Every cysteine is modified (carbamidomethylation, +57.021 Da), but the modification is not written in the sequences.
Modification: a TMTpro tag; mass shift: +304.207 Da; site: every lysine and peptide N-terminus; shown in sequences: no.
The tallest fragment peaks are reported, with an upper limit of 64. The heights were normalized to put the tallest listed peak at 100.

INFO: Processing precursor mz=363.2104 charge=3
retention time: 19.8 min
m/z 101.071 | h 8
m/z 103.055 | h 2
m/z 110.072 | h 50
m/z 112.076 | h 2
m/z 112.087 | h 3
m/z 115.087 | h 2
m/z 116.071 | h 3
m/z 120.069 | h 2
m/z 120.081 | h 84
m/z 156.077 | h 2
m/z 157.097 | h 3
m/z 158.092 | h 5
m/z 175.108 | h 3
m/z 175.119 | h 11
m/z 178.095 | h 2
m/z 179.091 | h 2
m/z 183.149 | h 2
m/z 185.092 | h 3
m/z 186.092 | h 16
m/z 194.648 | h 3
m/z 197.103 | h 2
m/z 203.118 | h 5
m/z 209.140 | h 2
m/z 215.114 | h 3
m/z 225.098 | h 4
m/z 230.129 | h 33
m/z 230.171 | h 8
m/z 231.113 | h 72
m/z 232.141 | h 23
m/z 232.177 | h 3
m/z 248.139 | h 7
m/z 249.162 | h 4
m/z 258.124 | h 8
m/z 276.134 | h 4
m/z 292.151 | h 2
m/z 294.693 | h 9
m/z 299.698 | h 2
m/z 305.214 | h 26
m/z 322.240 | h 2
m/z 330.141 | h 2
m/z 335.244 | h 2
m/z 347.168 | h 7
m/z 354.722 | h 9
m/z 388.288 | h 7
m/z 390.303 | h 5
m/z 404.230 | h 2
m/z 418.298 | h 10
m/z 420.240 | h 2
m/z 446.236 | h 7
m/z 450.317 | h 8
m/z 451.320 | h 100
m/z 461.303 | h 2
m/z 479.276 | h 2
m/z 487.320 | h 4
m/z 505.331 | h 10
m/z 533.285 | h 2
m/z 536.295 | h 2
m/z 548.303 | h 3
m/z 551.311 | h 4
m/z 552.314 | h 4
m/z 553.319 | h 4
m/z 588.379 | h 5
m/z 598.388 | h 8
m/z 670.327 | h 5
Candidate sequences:
1. ISHVDGR (0.99)
Elemental formula: C40[13C]7H79N13[15N]2O14
Theoretical neutral mass: 1086.6106 Da
Matched intensity: 27%
Backbone bonds with an ion: 6 of 6
Assigned peaks: Imm-H = 110.07, Imm-R-NH3 = 112.09, y1-NH3 = 158.09, y1 = 175.12, y2-NH3 = 215.11, y2 = 232.14, y5++ = 292.15, whole tag = 305.21, y3-NH3 = 330.14, y3 = 347.17, a1 = 390.30, b1 = 418.30, y4 = 446.24, b2-H2O = 487.32, b2 = 505.33, y6 = 670.33

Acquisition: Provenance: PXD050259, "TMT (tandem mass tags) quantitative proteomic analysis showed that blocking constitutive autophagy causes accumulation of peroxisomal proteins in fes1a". Sampled organism(s): Arabidopsis thaliana. The digest was prepared with trypsin. The instrument was Q Exactive HF, and the fragmentation method was HCD.